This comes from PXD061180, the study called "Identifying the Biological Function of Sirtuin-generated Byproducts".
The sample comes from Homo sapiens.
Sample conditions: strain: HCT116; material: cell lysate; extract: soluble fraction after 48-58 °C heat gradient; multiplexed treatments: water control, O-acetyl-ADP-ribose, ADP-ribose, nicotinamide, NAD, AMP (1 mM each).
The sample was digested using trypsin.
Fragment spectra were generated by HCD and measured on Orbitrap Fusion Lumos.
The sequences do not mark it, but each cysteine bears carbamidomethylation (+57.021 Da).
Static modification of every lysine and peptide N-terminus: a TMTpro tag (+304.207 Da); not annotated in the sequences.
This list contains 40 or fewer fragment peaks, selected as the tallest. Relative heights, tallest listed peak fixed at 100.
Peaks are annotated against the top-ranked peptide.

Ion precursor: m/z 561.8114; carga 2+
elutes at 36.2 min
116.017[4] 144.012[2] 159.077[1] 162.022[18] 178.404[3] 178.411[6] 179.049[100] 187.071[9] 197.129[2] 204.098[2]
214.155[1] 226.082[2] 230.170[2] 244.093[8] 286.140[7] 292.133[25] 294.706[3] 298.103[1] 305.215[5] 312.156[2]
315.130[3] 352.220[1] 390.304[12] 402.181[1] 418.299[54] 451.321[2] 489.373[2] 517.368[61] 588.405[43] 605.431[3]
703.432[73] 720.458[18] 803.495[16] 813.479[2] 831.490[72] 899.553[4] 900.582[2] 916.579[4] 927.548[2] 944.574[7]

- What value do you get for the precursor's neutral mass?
  1121.608 Da; that is (m/z − 1.00728) times 2.

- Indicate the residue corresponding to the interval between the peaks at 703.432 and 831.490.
  The distance between the peaks is 128.058, which fits the residue mass of glutamine (Q), 128.059.

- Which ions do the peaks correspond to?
  y1 +C 179.05; y2 +L 292.13; b1 +L 418.30; b2 +V 517.37; b3 +A 588.41; b4 +D 703.43; b5 +Q 831.49; b6 +L 944.57; y3-H2O 402.18; b5-H2O 813.48; b6-NH3 927.55; a1 390.30; a2 489.37; a5 803.50; a6 916.58; AD-CO internal 159.08; AD internal 187.07; DQ internal 244.09; VAD internal 286.14; ADQ internal 315.13; tag ion 305.22

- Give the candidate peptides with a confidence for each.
  LVADQLC
Chance of being right: 0.95
Alternatives: none close

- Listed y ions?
  y1 and y2.